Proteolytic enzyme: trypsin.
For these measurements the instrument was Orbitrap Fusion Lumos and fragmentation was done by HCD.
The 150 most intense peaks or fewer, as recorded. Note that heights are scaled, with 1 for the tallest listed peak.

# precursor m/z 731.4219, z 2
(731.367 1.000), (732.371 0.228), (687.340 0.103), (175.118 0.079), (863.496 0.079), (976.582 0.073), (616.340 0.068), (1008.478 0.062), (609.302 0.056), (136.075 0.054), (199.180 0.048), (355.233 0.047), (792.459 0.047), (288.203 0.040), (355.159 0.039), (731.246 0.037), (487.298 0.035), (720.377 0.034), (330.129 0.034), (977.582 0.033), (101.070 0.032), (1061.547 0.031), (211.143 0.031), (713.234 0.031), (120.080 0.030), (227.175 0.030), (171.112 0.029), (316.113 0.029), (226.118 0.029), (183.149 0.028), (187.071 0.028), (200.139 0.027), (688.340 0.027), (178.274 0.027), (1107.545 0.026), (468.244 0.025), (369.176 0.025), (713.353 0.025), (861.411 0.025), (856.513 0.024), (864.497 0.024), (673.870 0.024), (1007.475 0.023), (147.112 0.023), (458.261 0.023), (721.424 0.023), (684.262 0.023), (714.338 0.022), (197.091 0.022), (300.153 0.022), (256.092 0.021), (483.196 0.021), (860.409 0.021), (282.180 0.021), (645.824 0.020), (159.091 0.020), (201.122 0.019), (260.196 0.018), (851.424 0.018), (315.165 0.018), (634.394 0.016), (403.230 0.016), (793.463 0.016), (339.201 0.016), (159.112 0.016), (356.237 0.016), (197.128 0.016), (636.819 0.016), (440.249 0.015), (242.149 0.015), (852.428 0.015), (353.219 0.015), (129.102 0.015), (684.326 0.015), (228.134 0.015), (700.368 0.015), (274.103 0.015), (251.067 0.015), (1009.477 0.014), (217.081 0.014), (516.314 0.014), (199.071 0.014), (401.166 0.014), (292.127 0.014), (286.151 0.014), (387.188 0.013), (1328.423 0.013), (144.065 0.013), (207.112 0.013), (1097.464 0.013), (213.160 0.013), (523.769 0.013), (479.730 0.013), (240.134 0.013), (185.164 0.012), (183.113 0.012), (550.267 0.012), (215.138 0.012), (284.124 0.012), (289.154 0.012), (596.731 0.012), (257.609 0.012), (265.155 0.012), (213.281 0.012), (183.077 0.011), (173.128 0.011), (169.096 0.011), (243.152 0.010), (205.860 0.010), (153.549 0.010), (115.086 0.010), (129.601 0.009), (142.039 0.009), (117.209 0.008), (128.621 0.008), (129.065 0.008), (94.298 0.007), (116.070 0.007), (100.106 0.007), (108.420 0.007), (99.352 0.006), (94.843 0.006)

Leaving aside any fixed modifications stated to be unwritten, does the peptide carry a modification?
No modifications to list.

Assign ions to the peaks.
[(147.112, "y1"), (260.196, "y2"), (634.394, "y5"), (721.424, "y6"), (792.459, "y7"), (863.496, "y8"), (976.582, "y9"), (171.112, "b2"), (300.153, "b3"), (387.188, "b4"), (129.102, "y1-H2O"), (369.176, "b4-H2O"), (468.244, "b5-H2O"), (101.070, "immonium Q"), (120.080, "immonium F"), (793.463, "y7 isotope"), (864.497, "y8 isotope"), (977.582, "y9 isotope")]

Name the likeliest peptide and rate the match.
1. LGESVLAASFVQLK, 0.99

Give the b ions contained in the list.
b2, b3 and b4.